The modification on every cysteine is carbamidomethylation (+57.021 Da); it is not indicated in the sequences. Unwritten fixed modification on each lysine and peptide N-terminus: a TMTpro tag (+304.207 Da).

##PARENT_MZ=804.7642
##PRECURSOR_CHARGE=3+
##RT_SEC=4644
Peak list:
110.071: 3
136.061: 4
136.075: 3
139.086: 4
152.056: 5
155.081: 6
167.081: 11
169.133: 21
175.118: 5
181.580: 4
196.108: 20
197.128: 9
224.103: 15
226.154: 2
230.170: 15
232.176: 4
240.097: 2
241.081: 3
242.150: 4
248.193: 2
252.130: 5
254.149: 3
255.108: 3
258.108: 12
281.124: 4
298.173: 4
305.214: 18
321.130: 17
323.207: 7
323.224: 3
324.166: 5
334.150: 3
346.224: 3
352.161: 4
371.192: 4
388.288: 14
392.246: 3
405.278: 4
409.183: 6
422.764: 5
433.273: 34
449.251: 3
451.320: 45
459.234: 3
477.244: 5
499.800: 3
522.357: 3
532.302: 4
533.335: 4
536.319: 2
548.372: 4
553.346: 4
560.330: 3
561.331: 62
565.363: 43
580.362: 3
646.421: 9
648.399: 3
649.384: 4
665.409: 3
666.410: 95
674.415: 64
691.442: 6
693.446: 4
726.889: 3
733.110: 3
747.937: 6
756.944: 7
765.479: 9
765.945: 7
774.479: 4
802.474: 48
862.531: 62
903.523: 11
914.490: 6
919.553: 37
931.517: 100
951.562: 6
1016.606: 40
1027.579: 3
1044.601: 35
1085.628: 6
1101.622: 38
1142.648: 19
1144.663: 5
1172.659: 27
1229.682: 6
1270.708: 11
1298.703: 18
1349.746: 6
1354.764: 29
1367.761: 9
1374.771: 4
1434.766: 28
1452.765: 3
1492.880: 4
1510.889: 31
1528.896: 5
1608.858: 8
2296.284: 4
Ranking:
* QQLQELGAGS[Phospho]PGPVTNK	99%
Modified residues: phosphorylation on S10
Formula: C89[13C]14H173N24[15N]4O35P
Calculated mass: 2411.2707 Da
Precursor mass error: +0.0 ppm
Bonds covered: 16 of 16
Protein's organism: Mus musculus
Observed mass: 2411.271 Da
Residues whose order the peaks leave open: none
Assignments:
int(PG) 155.08
int(PV-CO) 169.13
int(PV) 197.13
int(QE-H2O) 240.10
int(QL) 242.15
int(GPV) 254.15
int(QE) 258.11
whole tag 305.21
int(LQE) 371.19
a1 405.28
y5-H2O^2+ 422.76
b1 433.27
y1 451.32
y7-H2O^2+ 499.80
a2 533.34
b2 561.33
y2 565.36
a3 646.42
y3-H2O 648.40
y3-NH3 649.38
y3 666.41
b3 674.42
y4 765.48
a4 774.48
b4 802.47
y5 862.53
a5 903.52
b5-NH3 914.49
y6 919.55
b5 931.52
y7 1016.61
b6-NH3 1027.58
b6 1044.60
y8-H3PO4 1085.63
b7 1101.62
y9-H3PO4 1142.65
a8 1144.66
b8 1172.66
b9 1229.68
y11-H3PO4 1270.71
b10-H3PO4 1298.70
b12-H3PO4 1452.77

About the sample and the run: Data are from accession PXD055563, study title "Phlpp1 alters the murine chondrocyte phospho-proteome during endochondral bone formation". Derived from Mus musculus. Recorded for this sample: material: chondrocytes; extract: phosphopeptide enriched (Fe-NTA); fraction: 10. The digesting enzyme was trypsin. The instrument was Orbitrap Fusion Lumos.